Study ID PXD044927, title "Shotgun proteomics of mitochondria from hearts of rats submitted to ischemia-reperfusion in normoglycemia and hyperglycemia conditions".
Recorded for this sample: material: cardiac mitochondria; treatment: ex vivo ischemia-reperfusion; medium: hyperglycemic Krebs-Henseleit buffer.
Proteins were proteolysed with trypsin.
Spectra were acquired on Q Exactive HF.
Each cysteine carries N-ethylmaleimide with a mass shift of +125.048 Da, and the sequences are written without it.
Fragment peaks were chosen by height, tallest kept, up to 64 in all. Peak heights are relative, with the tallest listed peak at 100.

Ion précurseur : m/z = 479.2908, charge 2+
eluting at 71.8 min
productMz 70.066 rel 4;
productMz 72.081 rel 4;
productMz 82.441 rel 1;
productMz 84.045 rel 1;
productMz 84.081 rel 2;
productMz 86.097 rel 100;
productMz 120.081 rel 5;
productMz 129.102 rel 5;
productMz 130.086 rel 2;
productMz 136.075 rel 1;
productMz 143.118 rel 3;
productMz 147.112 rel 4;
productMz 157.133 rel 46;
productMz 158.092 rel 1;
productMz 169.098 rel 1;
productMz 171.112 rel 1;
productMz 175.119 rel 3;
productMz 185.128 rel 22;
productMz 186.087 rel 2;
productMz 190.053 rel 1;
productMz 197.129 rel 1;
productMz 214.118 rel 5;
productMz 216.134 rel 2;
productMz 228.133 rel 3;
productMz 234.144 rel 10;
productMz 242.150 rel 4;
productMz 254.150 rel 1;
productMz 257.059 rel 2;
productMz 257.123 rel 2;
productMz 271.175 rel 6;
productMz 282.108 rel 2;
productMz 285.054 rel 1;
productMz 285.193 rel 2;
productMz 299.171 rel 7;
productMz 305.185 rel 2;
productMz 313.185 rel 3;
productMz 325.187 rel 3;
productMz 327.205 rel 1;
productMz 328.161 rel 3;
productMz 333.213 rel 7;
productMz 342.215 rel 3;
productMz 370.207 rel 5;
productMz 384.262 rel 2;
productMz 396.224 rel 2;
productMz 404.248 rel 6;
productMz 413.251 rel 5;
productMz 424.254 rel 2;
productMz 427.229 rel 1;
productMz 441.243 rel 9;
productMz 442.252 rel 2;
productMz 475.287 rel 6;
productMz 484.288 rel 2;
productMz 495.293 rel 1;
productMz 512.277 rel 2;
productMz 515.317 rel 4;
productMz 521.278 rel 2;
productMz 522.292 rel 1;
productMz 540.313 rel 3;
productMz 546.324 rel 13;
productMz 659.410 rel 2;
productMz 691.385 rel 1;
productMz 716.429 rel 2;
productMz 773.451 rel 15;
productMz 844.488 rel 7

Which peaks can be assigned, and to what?
72.081 (V immonium) | 84.045 (Q-17 immonium) | 84.081 (K-17 immonium) | 86.097 (L/I immonium) | 129.102 (y1-18) | 130.086 (y1-17) | 147.112 (y1) | 242.150 (b2) | 313.185 (internal QLA) | 342.215 (a3) | 370.207 (b3) | 404.248 (y4) | 441.243 (internal QQLA) | 475.287 (y5) | 716.429 (y7) | 844.488 (y8)

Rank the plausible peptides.
IQQLAGTVK
Chance of being right: 0.98